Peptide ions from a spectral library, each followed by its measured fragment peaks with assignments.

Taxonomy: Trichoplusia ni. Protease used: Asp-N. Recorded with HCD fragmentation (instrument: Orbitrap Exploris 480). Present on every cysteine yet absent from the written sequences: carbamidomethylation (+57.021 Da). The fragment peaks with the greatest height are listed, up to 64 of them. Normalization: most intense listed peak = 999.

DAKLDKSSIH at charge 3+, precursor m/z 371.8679
120.08 26
129.10 969
141.07 55
156.08 999 y1
159.08 373 a2
159.08 25
182.13 23
187.07 72 b2
197.17 37
199.11 31
200.14 58 int AK
209.09 33
210.12 29
222.12 39 y4++
226.12 33
244.13 33 int DK
269.16 104 y2
277.65 42 y5-NH3++
286.16 43 y5++
295.21 28
297.16 24 b3-H2O
298.17 24
309.85 29 y8+++
313.23 29 int AKL
315.17 33 b3
323.21 31
327.52 49
333.53 84 y9+++
333.55 36
333.88 41
339.66 29
356.19 124 y3
357.21 62 int KLD
360.19 52
365.87 37 precursor-H2O+++
366.53 23
391.21 50 y7-H2O++
400.22 141 y7++
410.24 59 b4-H2O
425.22 29 y4-H2O
426.24 20
428.25 103 b4
430.19 23
443.22 287 y4
446.26 19
450.76 22
455.26 36 y8-H2O++
455.76 39 y8-NH3++
464.27 118 y8++
482.30 29
485.31 62 int KLDK
499.79 51 y9++
503.28 23
531.28 27
543.28 86 b5
556.35 34
571.32 43 y5
644.36 30
668.34 21 y6-H2O
686.35 121 y6
707.13 21
772.46 28
781.42 21 y7-H2O
799.43 71 y7
Estimated confidence: 99%

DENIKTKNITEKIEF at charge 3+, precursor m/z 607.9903
120.08 434 imm F
129.10 999
166.09 382 y1
172.06 61
181.06 253
183.11 49
195.11 120
199.07 98
200.14 377 int NI-CO
215.14 61 int IT
217.08 848 a2
228.13 85 int NI
231.11 92
240.13 140 int EK-H2O
242.19 92 int IK
243.13 72 int IE
245.08 455 b2
258.15 77 int EK
277.12 416 y2-H2O
358.25 64 int KTK
359.12 418 b3
359.19 99 int TEK
371.23 76 int EKI
440.25 52 y7++
444.21 61 a4
454.26 70
457.28 82 int NIKT
463.74 66 b8-NH3++
464.24 70
472.21 92 b4
472.24 92 b8++
472.28 271 int ITEK
511.96 61
514.79 110
526.97 50
528.83 76
536.31 122 y4
563.98 54
585.37 158
601.32 112
602.32 74 precursor-NH3+++
611.84 58 y10++
642.39 72
665.35 109 y5
675.89 128 y11++
698.40 62
699.40 89
701.35 104 b6
707.88 78 b12++
714.41 90
755.92 101 b13-NH3++
764.43 93 b13++
766.40 297 y6
789.45 80 y13++
789.95 145 y13++ M+1
812.50 65
815.46 59
829.44 186 b7
879.49 91 y7
915.84 50
943.48 91 b8
944.49 94 b8 M+1
1056.65 64
1185.68 71
Estimated confidence: 99%